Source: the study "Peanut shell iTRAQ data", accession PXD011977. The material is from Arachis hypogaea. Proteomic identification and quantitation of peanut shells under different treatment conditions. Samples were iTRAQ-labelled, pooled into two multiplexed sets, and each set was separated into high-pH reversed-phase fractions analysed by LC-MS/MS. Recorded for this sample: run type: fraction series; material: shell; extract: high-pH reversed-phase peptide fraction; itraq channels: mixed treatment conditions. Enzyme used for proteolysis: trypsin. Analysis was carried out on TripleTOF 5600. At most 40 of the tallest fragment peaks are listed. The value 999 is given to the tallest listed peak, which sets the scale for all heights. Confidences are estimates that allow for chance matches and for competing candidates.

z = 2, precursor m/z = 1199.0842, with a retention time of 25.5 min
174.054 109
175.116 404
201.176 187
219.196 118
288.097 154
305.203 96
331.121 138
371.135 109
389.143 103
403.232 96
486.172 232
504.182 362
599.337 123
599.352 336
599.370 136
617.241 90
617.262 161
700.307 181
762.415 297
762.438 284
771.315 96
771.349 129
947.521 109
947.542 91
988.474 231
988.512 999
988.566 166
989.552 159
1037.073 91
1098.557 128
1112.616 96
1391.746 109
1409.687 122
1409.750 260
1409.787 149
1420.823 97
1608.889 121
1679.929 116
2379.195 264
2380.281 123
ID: (ac)-MNTDITASTK(itraq8)PEYPVIDR
How sure: very strong, 99%
Modifications: acetylation on the N-terminus and an iTRAQ 8-plex tag on K10
Chemical formula: C97[13C]7H169N26[15N]O35S
Monoisotopic mass: 2396.2200 Da
Matched intensity: 58%
Cleavages seen: 12 of 17
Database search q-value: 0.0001
Observed mass: 2396.154 Da
Order not fixed by the main ion series: M1-N2, S8-T9, P11-E12, P14-V15, I16-D17
Peak identities: y1 at 175.116, y3 at 403.232, y5 at 599.352, y6 at 762.415, y8 at 988.512, y9 at 1420.823, y11 at 1608.889, y12 at 1679.929, y14++ at 947.542, b2 at 288.097, b3 at 389.143, b4 at 504.182, b5 at 617.262, b10 at 1409.750, b3-H2O at 371.135, b4-H2O at 486.172, b6-H2O at 700.307, b7-H2O at 771.349